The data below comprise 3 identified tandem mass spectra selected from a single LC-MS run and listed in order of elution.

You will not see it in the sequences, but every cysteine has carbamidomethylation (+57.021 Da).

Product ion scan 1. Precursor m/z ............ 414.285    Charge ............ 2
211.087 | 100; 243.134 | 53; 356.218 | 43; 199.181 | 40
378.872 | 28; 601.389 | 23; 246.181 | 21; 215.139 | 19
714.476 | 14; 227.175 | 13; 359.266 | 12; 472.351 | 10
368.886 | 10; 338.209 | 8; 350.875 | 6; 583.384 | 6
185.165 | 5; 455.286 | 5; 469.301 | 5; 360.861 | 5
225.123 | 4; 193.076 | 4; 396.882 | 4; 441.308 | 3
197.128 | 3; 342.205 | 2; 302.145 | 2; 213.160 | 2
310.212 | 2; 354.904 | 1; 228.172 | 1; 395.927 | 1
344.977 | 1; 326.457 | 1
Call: IIELLVK
ID confidence: confident, 99%
Alternative assignments: none
Elemental formula: C40H74N8O10 | Share of listed intensity explained: 63%
Explained peaks:
| m/z | ion |
|---|---|
| 246.181 | y(2) |
| 359.266 | y(3) |
| 472.351 | y(4) |
| 601.389 | y(5) |
| 714.476 | y(6) |
| 227.175 | b(2) |
| 356.218 | b(3) |
| 469.301 | b(4) |
| 228.172 | y(2)-H2O |
| 583.384 | y(5)-H2O |
| 338.209 | b(3)-H2O |
| 199.181 | a(2) |
| 441.308 | a(4) |
| 185.165 | internal-LV-CO |
| 213.160 | internal-LV |
| 215.139 | internal-IE-CO |
| 225.123 | internal-IE-H2O |
| 243.134 | internal-IE |
| 455.286 | internal-ELLV |

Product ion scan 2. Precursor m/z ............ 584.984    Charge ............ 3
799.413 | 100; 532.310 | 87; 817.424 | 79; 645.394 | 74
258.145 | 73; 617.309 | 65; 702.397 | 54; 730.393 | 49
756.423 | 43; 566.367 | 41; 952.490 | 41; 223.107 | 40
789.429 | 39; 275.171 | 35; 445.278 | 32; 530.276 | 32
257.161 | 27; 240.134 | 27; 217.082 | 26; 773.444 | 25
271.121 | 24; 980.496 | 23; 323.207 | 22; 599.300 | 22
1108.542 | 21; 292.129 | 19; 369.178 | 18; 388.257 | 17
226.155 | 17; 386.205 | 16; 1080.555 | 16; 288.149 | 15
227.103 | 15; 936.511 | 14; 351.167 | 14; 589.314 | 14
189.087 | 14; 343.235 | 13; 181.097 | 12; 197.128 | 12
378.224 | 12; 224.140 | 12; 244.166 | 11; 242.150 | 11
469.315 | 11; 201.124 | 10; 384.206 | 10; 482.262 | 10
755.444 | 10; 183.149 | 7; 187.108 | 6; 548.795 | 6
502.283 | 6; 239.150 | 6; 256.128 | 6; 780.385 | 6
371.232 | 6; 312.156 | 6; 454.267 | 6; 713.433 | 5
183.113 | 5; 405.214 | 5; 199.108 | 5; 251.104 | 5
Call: MRLESLSYQLSGLQK
ID confidence: confident, 99%
Alternative assignments: none
Elemental formula: C76H129N21O24S | Share of listed intensity explained: 80% | Organism: Homo sapiens
Explained peaks:
| m/z | ion |
|---|---|
| 275.171 | y(2) |
| 388.257 | y(3) |
| 445.278 | y(4) |
| 532.310 | y(5) |
| 645.394 | y(6) |
| 773.444 | y(7) |
| 936.511 | y(8) |
| 288.149 | b(2) |
| 201.124 | b(3)++ |
| 530.276 | b(4) |
| 617.309 | b(5) |
| 730.393 | b(6) |
| 817.424 | b(7) |
| 980.496 | b(8) |
| 1108.542 | b(9) |
| 257.161 | y(2)-H2O |
| 258.145 | y(2)-NH3 |
| 371.232 | y(3)-NH3 |
| 755.444 | y(7)-H2O |
| 756.423 | y(7)-NH3 |
| 378.224 | y(7)-H2O++ |
| 271.121 | b(2)-NH3 |
| 384.206 | b(3)-NH3 |
| 599.300 | b(5)-H2O |
| 799.413 | b(7)-H2O |
| 502.283 | a(4) |
| 589.314 | a(5) |
| 702.397 | a(6) |
| 789.429 | a(7) |
| 952.490 | a(8) |
| 1080.555 | a(9) |
| 189.087 | internal-ES-CO |
| 217.082 | internal-ES |
| 223.107 | internal-SY-CO |
| 242.150 | internal-QL |
| 251.104 | internal-SY |
| 292.129 | internal-YQ |
| 386.205 | internal-QLSG |
| 405.214 | internal-YQL |

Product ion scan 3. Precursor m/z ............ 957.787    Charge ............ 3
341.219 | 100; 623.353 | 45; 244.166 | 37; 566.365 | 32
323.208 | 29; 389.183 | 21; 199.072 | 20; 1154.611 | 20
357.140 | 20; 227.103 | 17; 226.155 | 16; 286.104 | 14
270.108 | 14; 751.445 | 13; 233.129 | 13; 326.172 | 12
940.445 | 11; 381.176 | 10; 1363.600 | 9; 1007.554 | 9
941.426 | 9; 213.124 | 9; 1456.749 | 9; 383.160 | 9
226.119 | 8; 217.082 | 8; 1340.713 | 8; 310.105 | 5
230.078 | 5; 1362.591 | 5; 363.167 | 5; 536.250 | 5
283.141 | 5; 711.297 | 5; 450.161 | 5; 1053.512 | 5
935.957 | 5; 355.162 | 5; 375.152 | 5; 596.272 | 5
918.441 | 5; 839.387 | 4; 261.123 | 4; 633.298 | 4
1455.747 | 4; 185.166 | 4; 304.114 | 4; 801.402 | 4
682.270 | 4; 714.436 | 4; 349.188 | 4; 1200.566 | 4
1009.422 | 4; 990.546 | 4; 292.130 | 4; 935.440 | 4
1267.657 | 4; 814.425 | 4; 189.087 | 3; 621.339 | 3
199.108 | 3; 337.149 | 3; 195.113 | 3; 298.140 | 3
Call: ASESVDNYGISFM(ox)NWFQQKPGQPPK
ID confidence: fairly confident, 90%
Alternative assignments: none
Elemental formula: C129H187N33O40S | Share of listed intensity explained: 57%
Explained peaks:
| m/z | ion |
|---|---|
| 244.166 | y(2) |
| 341.219 | y(3) |
| 623.353 | y(6) |
| 751.445 | y(7) |
| 1007.554 | y(9) |
| 1340.713 | y(11) |
| 801.402 | y(13)++ |
| 918.441 | y(15)++ |
| 375.152 | b(4) |
| 226.155 | y(2)-H2O |
| 323.208 | y(3)-H2O |
| 990.546 | y(9)-NH3 |
| 270.108 | b(3)-H2O |
| 357.140 | b(4)-H2O |
| 189.087 | internal-SE-CO |
| 195.113 | internal-PP |
| 199.072 | internal-SE-H2O |
| 217.082 | internal-SE |
| 226.119 | internal-QP |
| 230.078 | internal-DN |
| 283.141 | internal-PGQ |
| 286.104 | internal-SES-H2O |
| 304.114 | internal-SES |
| 450.161 | internal-DNYG |

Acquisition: The proteins underwent trypsin digestion. Mass spectrometer Q Exactive, fragmentation HCD.